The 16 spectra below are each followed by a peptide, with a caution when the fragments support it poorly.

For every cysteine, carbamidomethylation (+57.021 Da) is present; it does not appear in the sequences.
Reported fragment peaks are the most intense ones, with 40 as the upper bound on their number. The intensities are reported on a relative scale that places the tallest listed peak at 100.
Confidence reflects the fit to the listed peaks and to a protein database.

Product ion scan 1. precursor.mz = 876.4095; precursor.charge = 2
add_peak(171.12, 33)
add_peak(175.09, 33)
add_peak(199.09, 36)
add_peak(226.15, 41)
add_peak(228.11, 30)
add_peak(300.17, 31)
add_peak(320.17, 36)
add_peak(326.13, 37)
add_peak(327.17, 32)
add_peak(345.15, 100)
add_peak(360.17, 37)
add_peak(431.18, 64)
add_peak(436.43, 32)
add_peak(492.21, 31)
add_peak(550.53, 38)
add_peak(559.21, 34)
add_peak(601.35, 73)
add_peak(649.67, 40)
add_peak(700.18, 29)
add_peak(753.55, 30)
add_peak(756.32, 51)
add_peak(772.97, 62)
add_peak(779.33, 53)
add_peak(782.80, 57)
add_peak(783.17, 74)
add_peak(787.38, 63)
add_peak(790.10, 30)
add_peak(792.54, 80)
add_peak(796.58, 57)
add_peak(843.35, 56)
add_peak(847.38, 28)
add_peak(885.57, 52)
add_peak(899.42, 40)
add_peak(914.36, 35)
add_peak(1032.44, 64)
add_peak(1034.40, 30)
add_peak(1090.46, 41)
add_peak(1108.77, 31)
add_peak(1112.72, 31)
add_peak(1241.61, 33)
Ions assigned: 226.15 [b3-H2O]; 345.15 [y3]; 492.21 [y4]; 1090.46 [y9]
Possible sequences:
1. VGSFGDVGCFSFFPTK (60%)

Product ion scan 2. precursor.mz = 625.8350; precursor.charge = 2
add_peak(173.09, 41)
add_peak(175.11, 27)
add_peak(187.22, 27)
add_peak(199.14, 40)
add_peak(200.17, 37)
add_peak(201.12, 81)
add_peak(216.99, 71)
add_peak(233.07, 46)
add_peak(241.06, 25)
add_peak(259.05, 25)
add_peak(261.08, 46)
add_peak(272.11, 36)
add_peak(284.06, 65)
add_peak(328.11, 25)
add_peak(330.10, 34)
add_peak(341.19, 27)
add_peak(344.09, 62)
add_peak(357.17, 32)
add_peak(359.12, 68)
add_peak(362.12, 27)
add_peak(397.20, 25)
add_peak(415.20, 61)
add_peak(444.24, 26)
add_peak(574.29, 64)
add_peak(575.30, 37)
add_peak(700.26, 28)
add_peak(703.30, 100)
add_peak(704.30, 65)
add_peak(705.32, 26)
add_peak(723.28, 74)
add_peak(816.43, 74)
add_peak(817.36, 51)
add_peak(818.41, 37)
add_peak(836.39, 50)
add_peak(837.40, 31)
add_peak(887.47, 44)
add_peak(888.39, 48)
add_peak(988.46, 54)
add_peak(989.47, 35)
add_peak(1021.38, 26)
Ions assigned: no ion series assigned
Possible sequences: no confident match

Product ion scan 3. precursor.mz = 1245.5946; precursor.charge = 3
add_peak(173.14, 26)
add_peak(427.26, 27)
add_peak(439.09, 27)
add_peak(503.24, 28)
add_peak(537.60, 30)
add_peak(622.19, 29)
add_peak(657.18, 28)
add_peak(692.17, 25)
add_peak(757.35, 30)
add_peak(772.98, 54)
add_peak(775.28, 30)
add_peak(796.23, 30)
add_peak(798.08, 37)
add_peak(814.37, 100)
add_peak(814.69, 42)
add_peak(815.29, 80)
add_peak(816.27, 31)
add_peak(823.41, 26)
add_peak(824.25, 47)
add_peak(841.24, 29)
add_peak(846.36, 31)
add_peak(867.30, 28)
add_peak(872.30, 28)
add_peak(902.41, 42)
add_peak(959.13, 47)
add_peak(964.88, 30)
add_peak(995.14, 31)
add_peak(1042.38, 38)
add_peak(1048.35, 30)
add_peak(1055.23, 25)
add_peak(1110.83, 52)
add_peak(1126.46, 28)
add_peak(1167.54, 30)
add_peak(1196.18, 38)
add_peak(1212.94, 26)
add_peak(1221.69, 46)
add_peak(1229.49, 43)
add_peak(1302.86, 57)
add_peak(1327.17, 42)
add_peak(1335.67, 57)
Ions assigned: no ion series assigned
Possible sequences: not identified

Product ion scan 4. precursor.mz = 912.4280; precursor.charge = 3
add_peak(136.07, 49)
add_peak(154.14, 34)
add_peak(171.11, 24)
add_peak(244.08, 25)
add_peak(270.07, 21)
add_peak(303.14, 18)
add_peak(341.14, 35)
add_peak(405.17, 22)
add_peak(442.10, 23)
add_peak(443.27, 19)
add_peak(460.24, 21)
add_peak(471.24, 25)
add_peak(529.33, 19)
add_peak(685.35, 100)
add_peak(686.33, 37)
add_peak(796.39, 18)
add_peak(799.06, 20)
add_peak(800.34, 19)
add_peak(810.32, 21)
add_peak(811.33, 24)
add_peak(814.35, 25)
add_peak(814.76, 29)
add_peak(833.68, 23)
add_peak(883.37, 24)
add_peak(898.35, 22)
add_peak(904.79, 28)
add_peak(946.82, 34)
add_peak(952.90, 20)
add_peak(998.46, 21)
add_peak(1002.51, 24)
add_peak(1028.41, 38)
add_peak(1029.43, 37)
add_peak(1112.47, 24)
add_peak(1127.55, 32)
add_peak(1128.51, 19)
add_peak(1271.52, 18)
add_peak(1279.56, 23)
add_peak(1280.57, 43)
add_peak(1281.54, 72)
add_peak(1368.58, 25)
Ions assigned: no ion series assigned
Possible sequences: unidentified

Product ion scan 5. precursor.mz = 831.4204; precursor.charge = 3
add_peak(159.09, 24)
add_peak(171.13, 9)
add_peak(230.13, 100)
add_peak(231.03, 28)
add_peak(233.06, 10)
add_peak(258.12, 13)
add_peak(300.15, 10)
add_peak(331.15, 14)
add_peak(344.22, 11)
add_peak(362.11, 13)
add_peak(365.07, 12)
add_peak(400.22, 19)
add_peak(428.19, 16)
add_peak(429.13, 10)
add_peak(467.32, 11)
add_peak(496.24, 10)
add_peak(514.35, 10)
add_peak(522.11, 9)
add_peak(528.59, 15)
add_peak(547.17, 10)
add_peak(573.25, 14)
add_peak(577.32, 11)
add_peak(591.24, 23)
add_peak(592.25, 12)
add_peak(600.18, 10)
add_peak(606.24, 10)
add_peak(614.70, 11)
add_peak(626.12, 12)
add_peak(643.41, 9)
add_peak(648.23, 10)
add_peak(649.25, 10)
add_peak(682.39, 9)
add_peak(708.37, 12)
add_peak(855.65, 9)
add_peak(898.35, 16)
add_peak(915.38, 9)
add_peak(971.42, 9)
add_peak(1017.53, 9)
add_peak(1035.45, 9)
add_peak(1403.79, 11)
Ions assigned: no ion series assigned
Possible sequences: unassigned

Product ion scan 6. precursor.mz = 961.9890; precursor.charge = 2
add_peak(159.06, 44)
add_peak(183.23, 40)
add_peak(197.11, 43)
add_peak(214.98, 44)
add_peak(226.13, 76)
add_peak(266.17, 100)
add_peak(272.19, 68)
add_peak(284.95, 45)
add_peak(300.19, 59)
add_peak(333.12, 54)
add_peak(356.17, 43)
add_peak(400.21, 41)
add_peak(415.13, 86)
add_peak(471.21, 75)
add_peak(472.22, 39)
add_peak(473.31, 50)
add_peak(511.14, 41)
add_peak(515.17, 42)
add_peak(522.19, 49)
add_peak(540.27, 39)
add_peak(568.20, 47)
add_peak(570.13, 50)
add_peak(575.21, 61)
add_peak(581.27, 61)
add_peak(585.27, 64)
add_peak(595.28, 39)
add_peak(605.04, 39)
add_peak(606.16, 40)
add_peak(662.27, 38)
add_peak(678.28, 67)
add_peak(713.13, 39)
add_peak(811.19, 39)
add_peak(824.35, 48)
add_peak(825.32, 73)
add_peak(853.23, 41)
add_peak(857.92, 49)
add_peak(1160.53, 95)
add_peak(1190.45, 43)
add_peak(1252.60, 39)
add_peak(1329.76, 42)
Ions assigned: 159.06 [immonium W]; 272.19 [a2]; 300.19 [b2]; 415.13 [b3]; 575.21 [y4]; 1160.53 [y9]
Possible sequences:
1. IWDYGQPFDLIEWLK (30%)

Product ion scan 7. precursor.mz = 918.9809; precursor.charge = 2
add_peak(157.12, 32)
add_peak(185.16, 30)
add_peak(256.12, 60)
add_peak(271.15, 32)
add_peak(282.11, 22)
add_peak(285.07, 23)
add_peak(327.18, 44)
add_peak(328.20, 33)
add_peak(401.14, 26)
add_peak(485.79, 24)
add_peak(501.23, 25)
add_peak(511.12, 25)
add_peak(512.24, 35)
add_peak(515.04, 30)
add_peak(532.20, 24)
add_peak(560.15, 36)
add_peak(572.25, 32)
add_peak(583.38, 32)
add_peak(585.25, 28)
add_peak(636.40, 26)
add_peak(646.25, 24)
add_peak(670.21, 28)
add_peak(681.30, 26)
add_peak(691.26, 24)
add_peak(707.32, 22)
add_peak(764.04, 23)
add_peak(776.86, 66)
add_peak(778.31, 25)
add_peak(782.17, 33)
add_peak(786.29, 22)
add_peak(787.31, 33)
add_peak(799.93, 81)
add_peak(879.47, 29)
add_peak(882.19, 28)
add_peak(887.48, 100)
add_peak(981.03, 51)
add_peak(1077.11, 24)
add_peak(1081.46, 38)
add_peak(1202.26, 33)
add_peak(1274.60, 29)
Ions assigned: no ion series assigned
Possible sequences: no confident match

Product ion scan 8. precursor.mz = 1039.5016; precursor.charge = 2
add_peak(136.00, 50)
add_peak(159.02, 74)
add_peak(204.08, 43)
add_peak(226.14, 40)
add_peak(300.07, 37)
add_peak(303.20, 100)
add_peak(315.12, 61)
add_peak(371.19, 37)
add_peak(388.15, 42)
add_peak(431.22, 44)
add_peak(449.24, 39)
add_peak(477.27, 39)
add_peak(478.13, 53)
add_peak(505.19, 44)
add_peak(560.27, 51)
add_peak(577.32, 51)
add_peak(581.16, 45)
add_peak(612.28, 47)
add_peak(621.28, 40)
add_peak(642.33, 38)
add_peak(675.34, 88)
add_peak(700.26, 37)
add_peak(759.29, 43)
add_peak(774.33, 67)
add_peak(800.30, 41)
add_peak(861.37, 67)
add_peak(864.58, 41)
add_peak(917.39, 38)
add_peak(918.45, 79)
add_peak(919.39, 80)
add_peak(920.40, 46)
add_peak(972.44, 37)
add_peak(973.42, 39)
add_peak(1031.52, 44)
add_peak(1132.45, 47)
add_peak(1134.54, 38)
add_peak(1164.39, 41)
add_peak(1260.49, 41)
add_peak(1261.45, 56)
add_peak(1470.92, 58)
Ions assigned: no ion series assigned
Possible sequences: no peptide assigned

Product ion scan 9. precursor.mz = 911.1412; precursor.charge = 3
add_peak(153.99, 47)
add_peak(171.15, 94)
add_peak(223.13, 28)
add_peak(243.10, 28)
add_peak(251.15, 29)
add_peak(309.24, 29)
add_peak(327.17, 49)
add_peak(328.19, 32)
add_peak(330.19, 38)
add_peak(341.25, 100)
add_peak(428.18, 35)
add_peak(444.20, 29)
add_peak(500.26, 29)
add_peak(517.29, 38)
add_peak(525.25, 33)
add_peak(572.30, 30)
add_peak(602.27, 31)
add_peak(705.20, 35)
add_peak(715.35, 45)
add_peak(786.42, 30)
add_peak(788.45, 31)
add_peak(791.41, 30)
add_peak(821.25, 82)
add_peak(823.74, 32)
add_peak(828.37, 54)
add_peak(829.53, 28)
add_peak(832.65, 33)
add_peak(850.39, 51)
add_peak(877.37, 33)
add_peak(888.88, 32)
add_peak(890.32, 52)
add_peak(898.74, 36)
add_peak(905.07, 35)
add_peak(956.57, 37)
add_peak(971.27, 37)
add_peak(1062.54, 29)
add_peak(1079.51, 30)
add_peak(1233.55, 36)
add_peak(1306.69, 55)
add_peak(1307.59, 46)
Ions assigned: 223.13 [a2]; 251.15 [b2]; 602.27 [b5]; 715.35 [b6]; 791.41 [y6]; 828.37 [b7]; 829.53 [b7+i]; 888.88 [y14²⁺]; 905.07 [precursor-H2O³⁺]; 956.57 [b8]; 971.27 [b16²⁺]
Possible sequences:
1. SYLTHLIQPLKQEEFLENNWTK (65%)

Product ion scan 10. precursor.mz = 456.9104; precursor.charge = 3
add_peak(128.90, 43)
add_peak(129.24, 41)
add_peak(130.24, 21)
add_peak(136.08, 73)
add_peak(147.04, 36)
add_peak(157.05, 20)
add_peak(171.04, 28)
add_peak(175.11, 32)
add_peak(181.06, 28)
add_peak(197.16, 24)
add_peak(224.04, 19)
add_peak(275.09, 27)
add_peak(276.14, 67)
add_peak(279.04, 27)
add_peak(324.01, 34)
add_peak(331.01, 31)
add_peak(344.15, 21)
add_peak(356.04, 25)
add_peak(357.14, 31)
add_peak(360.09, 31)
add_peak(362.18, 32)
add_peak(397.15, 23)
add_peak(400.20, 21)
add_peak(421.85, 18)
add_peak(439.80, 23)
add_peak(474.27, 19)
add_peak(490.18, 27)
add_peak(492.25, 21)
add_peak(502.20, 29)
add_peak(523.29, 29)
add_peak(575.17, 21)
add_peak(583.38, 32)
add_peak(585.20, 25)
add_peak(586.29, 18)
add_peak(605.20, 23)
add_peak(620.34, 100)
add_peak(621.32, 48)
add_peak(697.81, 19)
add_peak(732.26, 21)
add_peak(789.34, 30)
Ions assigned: 136.08 [immonium Y]; 147.04 [y1]; 224.04 [b2-H2O]; 275.09 [y2]; 492.25 [a4]; 502.20 [b4-H2O]; 523.29 [y4]; 620.34 [y5]; 621.32 [y5+i]; 732.26 [b6-NH3]
Possible sequences:
1. QLYDTQPTFKK (95%)
Calculated monoisotopic mass: 1367.7085 Da

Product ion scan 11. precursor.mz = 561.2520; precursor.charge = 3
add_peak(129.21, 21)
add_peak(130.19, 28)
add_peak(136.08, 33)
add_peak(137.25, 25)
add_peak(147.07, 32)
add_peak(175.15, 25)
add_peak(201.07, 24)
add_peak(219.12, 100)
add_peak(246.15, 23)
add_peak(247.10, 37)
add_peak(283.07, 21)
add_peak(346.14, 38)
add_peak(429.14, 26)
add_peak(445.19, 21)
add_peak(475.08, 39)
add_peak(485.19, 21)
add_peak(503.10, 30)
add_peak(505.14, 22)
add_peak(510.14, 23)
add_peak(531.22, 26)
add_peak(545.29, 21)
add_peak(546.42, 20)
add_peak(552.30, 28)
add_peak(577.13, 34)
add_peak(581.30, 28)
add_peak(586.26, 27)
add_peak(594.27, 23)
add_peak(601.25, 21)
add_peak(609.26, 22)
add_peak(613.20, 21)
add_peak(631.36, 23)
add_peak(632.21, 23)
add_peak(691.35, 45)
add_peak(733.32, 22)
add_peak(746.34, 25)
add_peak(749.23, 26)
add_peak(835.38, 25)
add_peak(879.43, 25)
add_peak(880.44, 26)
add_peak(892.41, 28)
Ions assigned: no ion series assigned
Possible sequences: unknown

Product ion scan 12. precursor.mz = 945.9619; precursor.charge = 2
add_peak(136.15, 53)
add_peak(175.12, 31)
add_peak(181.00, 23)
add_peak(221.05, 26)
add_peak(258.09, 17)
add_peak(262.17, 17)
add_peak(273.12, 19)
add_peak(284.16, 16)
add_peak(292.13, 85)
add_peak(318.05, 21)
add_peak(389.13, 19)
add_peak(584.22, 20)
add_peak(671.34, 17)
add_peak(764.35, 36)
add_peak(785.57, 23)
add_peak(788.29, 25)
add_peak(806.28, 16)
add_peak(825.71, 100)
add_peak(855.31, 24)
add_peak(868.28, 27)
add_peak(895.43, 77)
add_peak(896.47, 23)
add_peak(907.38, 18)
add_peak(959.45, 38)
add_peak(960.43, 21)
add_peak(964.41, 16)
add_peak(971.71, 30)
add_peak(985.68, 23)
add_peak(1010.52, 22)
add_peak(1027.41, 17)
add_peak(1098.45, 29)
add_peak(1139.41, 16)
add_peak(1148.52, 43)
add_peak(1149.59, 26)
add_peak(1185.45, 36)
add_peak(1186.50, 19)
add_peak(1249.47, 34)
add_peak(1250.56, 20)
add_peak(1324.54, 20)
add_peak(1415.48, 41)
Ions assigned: 136.15 [immonium Y]; 175.12 [y1]; 318.05 [b3]; 1010.52 [y9-NH3]; 1027.41 [y9]
Possible sequences:
1. VAFLFTGQGSQYVNM[+15.9949]GR (30%)

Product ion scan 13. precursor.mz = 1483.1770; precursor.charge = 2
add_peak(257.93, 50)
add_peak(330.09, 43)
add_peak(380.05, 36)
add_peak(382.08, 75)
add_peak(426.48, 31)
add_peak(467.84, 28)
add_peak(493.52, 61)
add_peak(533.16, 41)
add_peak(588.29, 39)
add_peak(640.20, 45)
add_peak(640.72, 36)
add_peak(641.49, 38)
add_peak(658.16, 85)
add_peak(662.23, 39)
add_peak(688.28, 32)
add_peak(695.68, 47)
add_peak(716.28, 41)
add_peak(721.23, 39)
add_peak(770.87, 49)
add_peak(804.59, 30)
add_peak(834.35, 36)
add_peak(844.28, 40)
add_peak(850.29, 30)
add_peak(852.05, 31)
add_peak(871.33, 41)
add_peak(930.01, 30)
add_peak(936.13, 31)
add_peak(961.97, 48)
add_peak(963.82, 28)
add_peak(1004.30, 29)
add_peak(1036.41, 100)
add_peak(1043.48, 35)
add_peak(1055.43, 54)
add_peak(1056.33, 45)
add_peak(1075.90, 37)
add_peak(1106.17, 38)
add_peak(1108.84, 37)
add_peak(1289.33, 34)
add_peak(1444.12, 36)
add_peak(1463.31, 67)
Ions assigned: no ion series assigned
Possible sequences: none found

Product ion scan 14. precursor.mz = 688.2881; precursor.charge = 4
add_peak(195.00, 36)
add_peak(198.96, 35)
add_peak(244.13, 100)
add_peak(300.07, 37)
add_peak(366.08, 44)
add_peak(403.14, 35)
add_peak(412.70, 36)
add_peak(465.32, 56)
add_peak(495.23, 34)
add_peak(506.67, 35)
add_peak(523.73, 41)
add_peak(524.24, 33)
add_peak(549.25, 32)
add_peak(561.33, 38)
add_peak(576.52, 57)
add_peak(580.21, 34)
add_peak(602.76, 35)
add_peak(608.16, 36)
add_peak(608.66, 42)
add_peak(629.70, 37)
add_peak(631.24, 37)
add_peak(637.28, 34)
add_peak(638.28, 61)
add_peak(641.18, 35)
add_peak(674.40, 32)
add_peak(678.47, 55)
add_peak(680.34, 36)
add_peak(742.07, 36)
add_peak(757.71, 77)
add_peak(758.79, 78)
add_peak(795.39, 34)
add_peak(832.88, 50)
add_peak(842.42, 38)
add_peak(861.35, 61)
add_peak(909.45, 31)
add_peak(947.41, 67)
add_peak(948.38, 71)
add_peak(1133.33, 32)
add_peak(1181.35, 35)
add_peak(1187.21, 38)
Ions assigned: no ion series assigned
Possible sequences: no reliable match

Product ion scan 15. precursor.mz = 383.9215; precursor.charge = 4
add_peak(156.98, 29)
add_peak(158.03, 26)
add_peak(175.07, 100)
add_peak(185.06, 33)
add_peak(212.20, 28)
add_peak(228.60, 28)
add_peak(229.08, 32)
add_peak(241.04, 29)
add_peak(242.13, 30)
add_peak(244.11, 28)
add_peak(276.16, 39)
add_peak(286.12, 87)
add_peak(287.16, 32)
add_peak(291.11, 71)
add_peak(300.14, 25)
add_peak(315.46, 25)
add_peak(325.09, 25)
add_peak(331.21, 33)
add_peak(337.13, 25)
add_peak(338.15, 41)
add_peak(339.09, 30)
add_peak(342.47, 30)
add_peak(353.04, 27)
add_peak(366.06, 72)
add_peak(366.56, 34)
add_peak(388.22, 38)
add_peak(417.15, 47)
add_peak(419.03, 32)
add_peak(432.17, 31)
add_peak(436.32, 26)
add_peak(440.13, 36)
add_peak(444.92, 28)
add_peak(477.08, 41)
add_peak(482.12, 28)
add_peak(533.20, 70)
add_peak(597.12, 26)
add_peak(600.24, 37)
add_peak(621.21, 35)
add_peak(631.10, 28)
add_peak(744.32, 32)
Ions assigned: no ion series assigned
Possible sequences: no reliable match

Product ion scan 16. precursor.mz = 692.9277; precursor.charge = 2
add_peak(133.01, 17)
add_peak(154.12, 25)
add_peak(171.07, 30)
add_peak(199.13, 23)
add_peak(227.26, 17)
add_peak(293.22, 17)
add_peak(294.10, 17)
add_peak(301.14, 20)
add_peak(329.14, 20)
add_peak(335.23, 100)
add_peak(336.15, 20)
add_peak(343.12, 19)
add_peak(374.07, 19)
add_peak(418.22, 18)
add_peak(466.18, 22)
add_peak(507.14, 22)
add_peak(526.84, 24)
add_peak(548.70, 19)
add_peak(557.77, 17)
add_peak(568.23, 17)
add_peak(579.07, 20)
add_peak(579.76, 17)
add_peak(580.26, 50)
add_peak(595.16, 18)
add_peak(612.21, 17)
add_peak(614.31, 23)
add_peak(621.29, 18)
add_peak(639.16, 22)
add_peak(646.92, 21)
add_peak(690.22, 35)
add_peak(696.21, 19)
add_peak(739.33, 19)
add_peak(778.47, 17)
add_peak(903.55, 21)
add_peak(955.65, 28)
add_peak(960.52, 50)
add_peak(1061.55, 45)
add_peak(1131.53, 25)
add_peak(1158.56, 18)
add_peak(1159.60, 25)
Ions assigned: no ion series assigned
Possible sequences: no confident match

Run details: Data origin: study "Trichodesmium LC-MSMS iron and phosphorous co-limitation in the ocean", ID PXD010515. Biological source: Trichodesmium erythraeum IMS101. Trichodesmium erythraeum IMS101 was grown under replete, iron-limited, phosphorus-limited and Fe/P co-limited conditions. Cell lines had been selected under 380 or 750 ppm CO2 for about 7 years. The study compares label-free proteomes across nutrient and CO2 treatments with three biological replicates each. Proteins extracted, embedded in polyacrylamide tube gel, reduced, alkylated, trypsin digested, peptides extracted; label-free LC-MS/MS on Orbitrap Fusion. Conditions of this sample: strain: IMS101. The proteins underwent trypsin digestion. The instrument in this experiment was Orbitrap Fusion. Fragment masses are of low resolution, good to about 0.5 m/z.